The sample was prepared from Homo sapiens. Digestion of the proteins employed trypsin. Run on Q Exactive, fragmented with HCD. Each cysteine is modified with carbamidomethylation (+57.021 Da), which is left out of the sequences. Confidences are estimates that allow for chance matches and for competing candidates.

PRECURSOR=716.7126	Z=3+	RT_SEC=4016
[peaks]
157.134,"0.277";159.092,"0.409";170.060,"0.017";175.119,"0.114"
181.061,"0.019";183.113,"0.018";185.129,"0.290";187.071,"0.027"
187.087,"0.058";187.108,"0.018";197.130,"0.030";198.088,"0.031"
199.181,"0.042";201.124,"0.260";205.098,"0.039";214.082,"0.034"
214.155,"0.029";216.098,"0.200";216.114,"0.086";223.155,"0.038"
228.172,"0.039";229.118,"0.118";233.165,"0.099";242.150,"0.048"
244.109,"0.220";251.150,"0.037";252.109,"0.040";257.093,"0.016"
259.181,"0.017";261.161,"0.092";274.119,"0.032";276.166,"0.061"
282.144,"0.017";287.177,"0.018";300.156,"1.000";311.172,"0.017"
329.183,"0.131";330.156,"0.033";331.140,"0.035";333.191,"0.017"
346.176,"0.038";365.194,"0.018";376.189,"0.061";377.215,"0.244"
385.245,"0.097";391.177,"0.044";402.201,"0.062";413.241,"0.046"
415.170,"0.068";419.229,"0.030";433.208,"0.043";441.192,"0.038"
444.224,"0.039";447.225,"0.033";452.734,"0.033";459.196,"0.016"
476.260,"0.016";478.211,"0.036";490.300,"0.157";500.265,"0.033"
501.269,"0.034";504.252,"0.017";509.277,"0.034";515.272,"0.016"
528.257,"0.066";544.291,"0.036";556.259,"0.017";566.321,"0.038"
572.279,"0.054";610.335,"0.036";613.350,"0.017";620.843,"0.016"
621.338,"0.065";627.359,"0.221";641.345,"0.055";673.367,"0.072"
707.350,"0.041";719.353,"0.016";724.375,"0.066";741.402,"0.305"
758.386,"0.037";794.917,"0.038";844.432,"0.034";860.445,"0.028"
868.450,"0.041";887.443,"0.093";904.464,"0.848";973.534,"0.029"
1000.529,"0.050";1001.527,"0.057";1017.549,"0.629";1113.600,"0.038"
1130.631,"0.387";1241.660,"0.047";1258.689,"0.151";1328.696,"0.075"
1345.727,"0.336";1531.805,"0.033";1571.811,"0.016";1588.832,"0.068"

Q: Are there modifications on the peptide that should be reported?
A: No, there is none to report.

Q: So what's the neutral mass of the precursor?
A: 2147.116 Da, which is the difference m/z − 1.00728 multiplied by 3.

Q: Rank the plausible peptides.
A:
* LADLFGWSQLIYNHITTR (99%)

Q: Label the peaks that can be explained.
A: 157.134 a2 | 159.092 Imm-W | 175.119 y1 | 185.129 b2 | 187.071 internal AD | 198.088 internal SQ-H2O | 201.124 internal DL-CO | 205.098 internal FG | 214.155 internal QL-CO | 216.098 internal SQ | 216.114 internal GW-CO | 223.155 internal HI-CO | 229.118 internal DL | 233.165 internal LF-CO | 242.150 internal QL | 244.109 internal GW | 251.150 internal HI | 252.109 internal NH | 261.161 internal LF | 274.119 internal WS | 276.166 y2 | 282.144 b3-H2O | 300.156 b3 | 311.172 internal SQL-H2O | 329.183 internal SQL | 331.140 internal GWS | 365.194 internal NHI | 376.189 internal DLF | 377.215 y3 | 385.245 a4 | 391.177 internal FGW | 413.241 b4 | 415.170 internal YNH | 433.208 internal DLFG | 444.224 y7-NH3 2+ | 447.225 internal ADLF | 452.734 y7 2+ | 478.211 internal FGWS | 490.300 y4 | 509.277 y8 2+ | 528.257 internal IYNH | 610.335 y5-NH3 | 620.843 y10-H2O 2+ | 621.338 y10-NH3 2+ | 627.359 y5 | 673.367 y11 2+ | 724.375 y6-NH3 | 741.402 y6 | 794.917 y13 2+ | 868.450 y14 2+ | 887.443 y7-NH3 | 904.464 y7 | 1000.529 y8-NH3 | 1001.527 y8-NH3 iso1 | 1017.549 y8 | 1113.600 y9-NH3 | 1130.631 y9 | 1241.660 y10-NH3 | 1258.689 y10 | 1328.696 y11-NH3 | 1345.727 y11 | 1531.805 y12 | 1571.811 y13-NH3 | 1588.832 y13

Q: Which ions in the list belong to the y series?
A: y1, y2, y3, y4, y5, y6, y7, y8, y9, y10, y11, y12, y13 and y14.

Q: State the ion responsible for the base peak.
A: The ion at m/z 300.156 is b3, corresponding to the first 3 residues (LAD), charge 1+.

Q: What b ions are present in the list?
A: b2, b3 and b4.